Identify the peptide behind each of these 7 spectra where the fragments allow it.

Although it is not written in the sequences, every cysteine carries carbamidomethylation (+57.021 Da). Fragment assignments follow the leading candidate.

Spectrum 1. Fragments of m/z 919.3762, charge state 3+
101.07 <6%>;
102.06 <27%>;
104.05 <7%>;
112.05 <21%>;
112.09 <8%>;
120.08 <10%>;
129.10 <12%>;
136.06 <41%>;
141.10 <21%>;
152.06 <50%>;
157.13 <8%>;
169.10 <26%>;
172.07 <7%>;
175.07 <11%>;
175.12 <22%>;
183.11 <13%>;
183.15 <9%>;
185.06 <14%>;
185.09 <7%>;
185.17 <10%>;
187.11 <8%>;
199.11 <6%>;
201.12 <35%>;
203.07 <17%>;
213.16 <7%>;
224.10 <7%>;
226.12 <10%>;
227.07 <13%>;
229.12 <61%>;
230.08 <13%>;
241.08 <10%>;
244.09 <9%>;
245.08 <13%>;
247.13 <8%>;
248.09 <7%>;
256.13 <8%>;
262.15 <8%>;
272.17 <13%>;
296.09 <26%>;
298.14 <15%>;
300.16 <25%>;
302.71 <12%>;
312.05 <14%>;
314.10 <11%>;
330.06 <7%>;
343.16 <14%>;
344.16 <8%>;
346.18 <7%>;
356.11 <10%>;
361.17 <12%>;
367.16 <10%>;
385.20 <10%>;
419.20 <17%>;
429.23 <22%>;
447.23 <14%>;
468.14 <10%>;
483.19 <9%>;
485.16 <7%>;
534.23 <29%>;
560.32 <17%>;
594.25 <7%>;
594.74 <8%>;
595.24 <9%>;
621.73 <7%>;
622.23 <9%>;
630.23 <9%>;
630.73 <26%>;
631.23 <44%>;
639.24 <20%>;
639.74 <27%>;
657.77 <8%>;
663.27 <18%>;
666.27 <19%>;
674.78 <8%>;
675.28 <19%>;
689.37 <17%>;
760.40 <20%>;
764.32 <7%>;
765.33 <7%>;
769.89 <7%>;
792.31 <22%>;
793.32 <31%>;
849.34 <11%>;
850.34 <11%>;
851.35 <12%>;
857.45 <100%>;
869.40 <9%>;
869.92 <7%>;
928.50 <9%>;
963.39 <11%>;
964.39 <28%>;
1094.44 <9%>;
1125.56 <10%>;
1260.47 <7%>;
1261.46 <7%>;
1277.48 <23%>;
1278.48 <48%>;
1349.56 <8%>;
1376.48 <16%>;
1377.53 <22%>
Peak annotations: 101.07 (immonium Q); 102.06 (immonium E); 112.09 (immonium R-NH3); 157.13 (a2); 175.12 (y1); 300.16 (b3); 346.18 (y3); 429.23 (y8++); 447.23 (y4); 560.32 (y5); 689.37 (y6); 760.40 (y7); 792.31 (y14++); 857.45 (y8); 928.50 (y9); 1277.48 (y23-H2O++)
Proposed peptide: LADIDQDSGEEDEEDS(+79.97)APAELTNGR (moderate); alternatively LADIDQDS(+79.97)GEEDEEDSAPAELTNGR (very weak)
Source protein: Paired amphipathic helix protein Sin3a (NCU02578, V5IRH1) | Location: 1009-1033

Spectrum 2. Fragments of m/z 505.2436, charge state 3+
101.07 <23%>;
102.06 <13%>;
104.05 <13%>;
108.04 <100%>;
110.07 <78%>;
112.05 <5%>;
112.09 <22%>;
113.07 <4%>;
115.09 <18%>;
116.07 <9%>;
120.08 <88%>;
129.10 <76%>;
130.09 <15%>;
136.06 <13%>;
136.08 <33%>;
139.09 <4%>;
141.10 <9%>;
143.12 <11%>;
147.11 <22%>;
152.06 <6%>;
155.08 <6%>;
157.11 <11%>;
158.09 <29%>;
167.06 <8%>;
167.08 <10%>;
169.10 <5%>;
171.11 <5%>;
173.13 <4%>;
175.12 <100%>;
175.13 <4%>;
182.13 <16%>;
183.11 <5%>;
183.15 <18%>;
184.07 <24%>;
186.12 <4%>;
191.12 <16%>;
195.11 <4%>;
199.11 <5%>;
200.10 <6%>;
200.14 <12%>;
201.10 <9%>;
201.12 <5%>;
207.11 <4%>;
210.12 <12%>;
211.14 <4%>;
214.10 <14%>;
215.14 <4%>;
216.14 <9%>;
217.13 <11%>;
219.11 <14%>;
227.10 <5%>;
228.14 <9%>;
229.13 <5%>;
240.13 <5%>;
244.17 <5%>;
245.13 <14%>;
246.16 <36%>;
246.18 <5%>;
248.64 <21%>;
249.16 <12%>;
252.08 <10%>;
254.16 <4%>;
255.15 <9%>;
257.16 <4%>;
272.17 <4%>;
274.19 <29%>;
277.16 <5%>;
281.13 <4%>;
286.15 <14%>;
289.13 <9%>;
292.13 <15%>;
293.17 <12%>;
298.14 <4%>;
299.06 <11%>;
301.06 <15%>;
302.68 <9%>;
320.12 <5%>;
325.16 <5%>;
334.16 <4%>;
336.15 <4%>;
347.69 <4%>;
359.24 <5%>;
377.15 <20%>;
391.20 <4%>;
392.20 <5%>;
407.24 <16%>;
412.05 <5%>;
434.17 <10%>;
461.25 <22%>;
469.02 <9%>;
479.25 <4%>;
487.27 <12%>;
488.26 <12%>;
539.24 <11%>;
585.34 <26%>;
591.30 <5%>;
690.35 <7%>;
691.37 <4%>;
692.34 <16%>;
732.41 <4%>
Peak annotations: 101.07 (immonium Q); 102.06 (immonium E); 112.09 (immonium R-NH3); 120.08 (immonium F); 157.11 (y1-H2O); 158.09 (y1-NH3); 175.12 (y1); 293.17 (y5++); 359.24 (y3); 487.27 (b4); 585.34 (y5); 732.41 (y6)
Proposed peptide: KRDSS(+79.97)QFPEAIR (moderate); alternatively KRDS(+79.97)SQFPEAIR (very weak)
Source protein: Cytokinesis inhibitor byr4 (NCU01584, V5IR46) | Location: 140-151

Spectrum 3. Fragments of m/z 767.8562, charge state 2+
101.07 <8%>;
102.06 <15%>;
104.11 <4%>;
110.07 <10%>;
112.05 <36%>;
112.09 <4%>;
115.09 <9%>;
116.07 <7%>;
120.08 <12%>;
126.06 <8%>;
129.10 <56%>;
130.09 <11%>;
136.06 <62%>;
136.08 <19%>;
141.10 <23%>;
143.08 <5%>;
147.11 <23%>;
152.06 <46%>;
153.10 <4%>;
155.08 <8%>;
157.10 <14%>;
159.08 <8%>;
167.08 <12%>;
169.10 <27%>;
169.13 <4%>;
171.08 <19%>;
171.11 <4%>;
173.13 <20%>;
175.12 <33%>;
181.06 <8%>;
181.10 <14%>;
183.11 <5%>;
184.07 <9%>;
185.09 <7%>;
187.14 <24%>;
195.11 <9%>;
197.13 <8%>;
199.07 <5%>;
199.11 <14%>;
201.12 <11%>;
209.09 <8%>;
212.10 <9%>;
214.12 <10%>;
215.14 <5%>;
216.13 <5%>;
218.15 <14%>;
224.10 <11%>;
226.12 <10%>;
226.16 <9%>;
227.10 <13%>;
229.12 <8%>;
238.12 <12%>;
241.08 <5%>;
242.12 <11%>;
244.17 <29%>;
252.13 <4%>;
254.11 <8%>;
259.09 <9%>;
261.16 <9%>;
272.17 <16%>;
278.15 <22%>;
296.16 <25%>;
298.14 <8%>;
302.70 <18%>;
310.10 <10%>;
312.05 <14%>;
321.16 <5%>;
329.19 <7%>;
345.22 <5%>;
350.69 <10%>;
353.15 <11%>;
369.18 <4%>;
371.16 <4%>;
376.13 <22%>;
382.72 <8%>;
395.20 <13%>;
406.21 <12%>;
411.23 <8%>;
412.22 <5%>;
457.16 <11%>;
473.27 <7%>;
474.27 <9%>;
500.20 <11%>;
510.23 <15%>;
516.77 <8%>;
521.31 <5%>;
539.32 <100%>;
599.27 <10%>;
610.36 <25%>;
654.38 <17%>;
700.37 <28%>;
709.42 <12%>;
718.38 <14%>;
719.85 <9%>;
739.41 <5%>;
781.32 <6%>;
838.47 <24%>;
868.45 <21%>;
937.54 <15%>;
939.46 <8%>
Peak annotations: 102.06 (immonium E); 129.10 (y1-H2O); 130.09 (y1-NH3); 147.11 (y1); 159.08 (b2); 226.16 (y2-H2O); 242.12 (b3-H3PO4); 244.17 (y2); 278.15 (int PPT-H2O); 296.16 (int PPT); 345.22 (y3); 371.16 (b4-H3PO4); 411.23 (y8-NH3++); 500.20 (b5-H3PO4); 521.31 (y5-H2O); 539.32 (y5); 599.27 (b6-H3PO4); 610.36 (y6); 709.42 (y7); 838.47 (y8); 937.54 (y9)
Proposed peptide: AST(+79.97)EEVEVAPPTPK (strong); alternatively AS(+79.97)TEEVEVAPPTPK (very weak)
Mods: phosphorylation on T3 | Molecular formula: C63H104N15O27P | Monoisotopic mass: 1533.6964 Da | Matched intensity: 30% | Source protein: SNF2-family ATP dependent chromatin remodeling factor snf21 (crf3-1, Q7RYI6) | Location: 1185-1198

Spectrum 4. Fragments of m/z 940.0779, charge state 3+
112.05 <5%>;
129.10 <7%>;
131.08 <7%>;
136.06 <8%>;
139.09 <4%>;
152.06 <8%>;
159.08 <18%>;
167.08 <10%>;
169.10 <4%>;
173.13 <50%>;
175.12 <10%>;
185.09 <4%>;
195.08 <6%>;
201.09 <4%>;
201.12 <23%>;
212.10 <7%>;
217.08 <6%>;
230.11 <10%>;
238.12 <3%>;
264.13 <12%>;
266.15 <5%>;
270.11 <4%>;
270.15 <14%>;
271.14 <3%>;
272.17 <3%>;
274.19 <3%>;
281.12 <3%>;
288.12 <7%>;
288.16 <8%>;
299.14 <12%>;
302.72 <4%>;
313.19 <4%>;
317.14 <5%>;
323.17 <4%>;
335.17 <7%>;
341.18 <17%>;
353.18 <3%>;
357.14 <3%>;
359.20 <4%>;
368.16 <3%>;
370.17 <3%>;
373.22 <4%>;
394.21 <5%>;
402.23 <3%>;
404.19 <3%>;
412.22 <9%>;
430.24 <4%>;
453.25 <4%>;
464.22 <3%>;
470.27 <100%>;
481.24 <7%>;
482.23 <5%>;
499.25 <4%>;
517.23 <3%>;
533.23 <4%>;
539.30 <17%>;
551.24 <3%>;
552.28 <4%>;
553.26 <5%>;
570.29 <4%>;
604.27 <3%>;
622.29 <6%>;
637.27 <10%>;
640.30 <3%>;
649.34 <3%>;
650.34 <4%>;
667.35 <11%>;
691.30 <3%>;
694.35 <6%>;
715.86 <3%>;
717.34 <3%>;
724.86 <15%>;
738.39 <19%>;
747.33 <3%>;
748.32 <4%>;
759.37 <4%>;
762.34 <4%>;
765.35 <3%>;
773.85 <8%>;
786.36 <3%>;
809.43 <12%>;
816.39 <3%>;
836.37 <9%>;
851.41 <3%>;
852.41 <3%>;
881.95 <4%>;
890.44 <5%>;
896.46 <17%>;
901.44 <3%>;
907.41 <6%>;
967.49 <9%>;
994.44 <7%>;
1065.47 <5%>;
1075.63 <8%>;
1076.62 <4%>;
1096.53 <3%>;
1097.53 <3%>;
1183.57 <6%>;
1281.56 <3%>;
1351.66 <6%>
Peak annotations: 131.08 (int SA-CO); 159.08 (int SA); 169.10 (int PA); 173.13 (a2); 175.12 (y1); 201.09 (int AE); 201.12 (b2); 212.10 (int SAA-H2O); 217.08 (int ES); 230.11 (int SAA); 266.15 (int PPA); 270.11 (int SAE-H2O); 270.15 (b3-H2O); 288.12 (int SAE); 288.16 (b3); 317.14 (int SAAS); 341.18 (b4-H2O); 353.18 (int PPAS); 359.20 (b4); 373.22 (y3); 402.23 (a5); 412.22 (b5-H2O); 430.24 (b5); 453.25 (y4-NH3); 470.27 (y4); 499.25 (b6-H2O); 533.23 (y10++); 539.30 (y5-H3PO4); 553.26 (int PPASEA); 570.29 (b7-H2O); 637.27 (y5); 667.35 (y6-H3PO4); 717.34 (b8); 724.86 (y15-H3PO4++); 738.39 (y7-H3PO4); 747.33 (y6-H2O); 748.32 (y6-NH3); 765.35 (y15-NH3++); 773.85 (y15++); 786.36 (b9-H2O); 809.43 (y8-H3PO4); 836.37 (y7); 896.46 (y9-H3PO4); 907.41 (y8); 967.49 (y10-H3PO4); 994.44 (y9); 1065.47 (y10); 1096.53 (y11-H3PO4); 1097.53 (y11-H3PO4 iso1); 1183.57 (y12-H3PO4); 1281.56 (y12); 1351.66 (y14-H3PO4)
Proposed peptide: SISAASAESSTIS(+79.97)PPASEASAAQS(+79.97)PPTR (weak); alternatively SISAASAES(+79.97)STISPPASEASAAQS(+79.97)PPTR (very weak); alternatively SISAASAESS(+79.97)TISPPASEASAAQS(+79.97)PPTR (very weak); alternatively SISAASAESST(+79.97)ISPPASEASAAQS(+79.97)PPTR (very weak)
Source protein: DUF7624 domain-containing protein (NCU02606, V5IRH4) | Location: 154-181

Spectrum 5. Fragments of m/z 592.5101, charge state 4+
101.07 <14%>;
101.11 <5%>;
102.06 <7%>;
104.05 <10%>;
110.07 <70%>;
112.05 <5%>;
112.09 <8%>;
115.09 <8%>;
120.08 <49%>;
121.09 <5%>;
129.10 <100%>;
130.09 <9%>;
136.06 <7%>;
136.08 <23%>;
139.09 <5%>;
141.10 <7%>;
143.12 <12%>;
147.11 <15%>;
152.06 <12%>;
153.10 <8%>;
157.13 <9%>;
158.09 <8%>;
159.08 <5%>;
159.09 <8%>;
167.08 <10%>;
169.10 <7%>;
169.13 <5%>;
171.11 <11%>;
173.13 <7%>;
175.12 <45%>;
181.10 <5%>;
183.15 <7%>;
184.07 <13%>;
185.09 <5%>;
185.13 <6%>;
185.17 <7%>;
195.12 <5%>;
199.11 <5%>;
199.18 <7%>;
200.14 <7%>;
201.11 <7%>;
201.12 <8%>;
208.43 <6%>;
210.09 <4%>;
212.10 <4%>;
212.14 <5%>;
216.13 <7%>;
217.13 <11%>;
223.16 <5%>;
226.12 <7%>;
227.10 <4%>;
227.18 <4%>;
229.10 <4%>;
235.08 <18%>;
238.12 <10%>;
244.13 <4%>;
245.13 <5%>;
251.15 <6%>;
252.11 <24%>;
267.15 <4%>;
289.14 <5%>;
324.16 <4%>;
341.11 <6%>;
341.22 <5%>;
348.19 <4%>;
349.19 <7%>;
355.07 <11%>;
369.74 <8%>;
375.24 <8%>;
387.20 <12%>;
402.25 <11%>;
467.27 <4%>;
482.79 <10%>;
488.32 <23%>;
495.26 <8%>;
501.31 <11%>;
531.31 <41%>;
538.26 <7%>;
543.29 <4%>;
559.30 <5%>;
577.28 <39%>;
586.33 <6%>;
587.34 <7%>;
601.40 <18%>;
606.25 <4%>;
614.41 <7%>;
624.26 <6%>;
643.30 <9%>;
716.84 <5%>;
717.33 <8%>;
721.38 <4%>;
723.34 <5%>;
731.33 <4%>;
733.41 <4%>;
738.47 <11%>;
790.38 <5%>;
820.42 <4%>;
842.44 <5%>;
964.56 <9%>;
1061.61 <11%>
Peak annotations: 101.11 (immonium K); 104.05 (immonium M); 110.07 (immonium H); 112.09 (immonium R-NH3); 120.08 (immonium F); 121.09 (immonium F iso1); 158.09 (y1-NH3); 175.12 (y1); 226.12 (int SGV-H2O); 235.08 (b2-NH3); 244.13 (int SGV); 245.13 (y2-NH3); 252.11 (b2); 289.14 (y5++); 349.19 (y3); 577.28 (y5); 606.25 (b6-H2O); 624.26 (b6); 717.33 (y13-H3PO4++)
Proposed peptide: NHPMSGVLS(+79.97)PANFDKDPMSSR (strong)
Mods: phosphorylation on S9 | Molecular formula: C96H152N29O35PS2 | Monoisotopic mass: 2366.0185 Da | Matched intensity: 30% | Source protein: RNA-binding protein VTS1 (vts1, Q7RZQ3) | Location: 158-178

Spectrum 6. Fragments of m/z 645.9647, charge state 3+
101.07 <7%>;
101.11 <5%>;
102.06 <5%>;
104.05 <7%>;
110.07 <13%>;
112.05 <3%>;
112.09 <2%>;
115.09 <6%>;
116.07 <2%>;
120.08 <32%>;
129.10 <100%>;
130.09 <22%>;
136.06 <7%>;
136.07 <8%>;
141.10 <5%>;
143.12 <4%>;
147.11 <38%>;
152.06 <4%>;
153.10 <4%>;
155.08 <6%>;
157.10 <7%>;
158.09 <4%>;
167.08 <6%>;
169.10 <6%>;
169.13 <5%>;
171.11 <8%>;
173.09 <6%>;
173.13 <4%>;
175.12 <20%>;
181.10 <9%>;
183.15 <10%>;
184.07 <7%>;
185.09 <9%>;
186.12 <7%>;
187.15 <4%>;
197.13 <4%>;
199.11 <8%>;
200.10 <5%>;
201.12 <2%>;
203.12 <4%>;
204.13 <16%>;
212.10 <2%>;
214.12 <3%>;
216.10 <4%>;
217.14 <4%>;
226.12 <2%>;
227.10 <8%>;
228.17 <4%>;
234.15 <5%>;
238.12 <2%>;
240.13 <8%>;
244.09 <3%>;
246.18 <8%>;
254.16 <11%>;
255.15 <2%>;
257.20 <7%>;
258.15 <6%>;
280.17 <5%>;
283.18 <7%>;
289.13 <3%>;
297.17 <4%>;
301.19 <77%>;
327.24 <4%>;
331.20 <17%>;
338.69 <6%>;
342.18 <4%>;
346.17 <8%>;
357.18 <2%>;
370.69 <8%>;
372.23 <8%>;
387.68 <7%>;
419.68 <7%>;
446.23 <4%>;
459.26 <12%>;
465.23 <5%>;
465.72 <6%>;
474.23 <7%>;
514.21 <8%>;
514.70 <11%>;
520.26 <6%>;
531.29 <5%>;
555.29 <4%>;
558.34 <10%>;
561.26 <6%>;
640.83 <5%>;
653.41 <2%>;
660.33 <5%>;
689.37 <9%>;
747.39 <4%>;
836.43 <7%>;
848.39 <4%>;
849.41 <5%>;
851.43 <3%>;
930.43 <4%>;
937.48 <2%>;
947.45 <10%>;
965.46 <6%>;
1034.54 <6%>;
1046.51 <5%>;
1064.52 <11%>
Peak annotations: 101.11 (a1); 104.05 (immonium M); 120.08 (immonium F); 129.10 (b2++); 130.09 (y1-NH3); 141.10 (int AP-CO); 147.11 (y1); 155.08 (int PG); 169.10 (int AP); 171.11 (int PT-CO); 181.10 (int PT-H2O); 186.12 (y2-H2O); 199.11 (int PT); 204.13 (y2); 226.12 (int APG); 240.13 (int VSA-H2O); 257.20 (b2); 258.15 (int VSA); 283.18 (y3-H2O); 301.19 (y3); 372.23 (y4); 459.26 (y5); 689.37 (y7); 836.43 (y8); 937.48 (y9); 1034.54 (y10)
Proposed peptide: KKSS(+79.97)PM(+15.99)M(+15.99)PTFMVSAPGK (moderate); alternatively KKS(+79.97)SPM(+15.99)M(+15.99)PTFMVSAPGK (very weak)
Source protein: Mevalonate kinase (NCU03633, Q1K7Q1) | Location: 71-87

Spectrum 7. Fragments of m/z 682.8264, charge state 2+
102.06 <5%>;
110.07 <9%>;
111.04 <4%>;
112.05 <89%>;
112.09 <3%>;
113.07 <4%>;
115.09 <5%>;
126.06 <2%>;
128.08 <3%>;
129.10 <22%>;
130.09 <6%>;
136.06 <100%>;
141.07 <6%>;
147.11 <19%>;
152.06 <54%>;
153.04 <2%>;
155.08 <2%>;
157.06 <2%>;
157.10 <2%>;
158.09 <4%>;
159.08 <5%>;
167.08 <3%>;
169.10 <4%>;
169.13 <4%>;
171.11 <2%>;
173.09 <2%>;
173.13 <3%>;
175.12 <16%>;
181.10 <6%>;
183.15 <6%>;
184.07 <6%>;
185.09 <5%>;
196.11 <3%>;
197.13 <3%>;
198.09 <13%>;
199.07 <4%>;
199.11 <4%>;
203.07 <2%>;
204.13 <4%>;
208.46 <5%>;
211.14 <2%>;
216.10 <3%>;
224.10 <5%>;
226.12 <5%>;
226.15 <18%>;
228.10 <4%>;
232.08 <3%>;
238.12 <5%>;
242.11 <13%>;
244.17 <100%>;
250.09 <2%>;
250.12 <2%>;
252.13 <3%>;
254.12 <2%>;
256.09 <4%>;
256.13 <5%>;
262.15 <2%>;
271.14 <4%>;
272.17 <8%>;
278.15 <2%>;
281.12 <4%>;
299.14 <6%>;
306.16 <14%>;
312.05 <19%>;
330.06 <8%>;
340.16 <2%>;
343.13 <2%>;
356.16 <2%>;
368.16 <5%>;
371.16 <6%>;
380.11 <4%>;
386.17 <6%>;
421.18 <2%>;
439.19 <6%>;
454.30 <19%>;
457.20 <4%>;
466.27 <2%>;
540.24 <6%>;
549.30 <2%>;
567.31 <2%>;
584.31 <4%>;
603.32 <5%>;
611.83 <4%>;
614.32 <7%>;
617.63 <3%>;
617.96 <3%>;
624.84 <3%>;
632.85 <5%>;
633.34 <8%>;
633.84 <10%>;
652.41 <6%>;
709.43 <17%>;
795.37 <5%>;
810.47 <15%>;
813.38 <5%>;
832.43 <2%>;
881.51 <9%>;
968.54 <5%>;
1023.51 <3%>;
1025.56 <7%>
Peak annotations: 129.10 (y1-H2O); 130.09 (y1-NH3); 141.07 (b2-H2O); 147.11 (y1); 159.08 (b2); 198.09 (int GSA-H2O); 216.10 (int GSA); 226.15 (y2-H2O); 238.12 (int TGP-H2O); 242.11 (b3-H3PO4); 244.17 (y2); 256.13 (int TGP); 299.14 (b4-H3PO4); 386.17 (b5-H3PO4); 454.30 (y4); 457.20 (b6-H3PO4); 633.84 (p-H3PO4++); 652.41 (y6); 709.43 (y7); 810.47 (y8); 813.38 (b10-H3PO4); 881.51 (y9); 968.54 (y10); 1023.51 (b12-H3PO4); 1025.56 (y11)
Proposed peptide: TGT(+79.97)GSATGPTPLPK (strong); alternatively T(+79.97)GTGSATGPTPLPK (very weak)
Mods: phosphorylation on T3 | Molecular formula: C55H94N15O23P | Monoisotopic mass: 1363.6385 Da | Matched intensity: 37% | Source protein: non-specific serine/threonine protein kinase (stk-38, Q7SBC1) | Location: 863-876

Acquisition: This one is from Neurospora crassa. Protease used: trypsin. What were the spectra measured on? Q Exactive.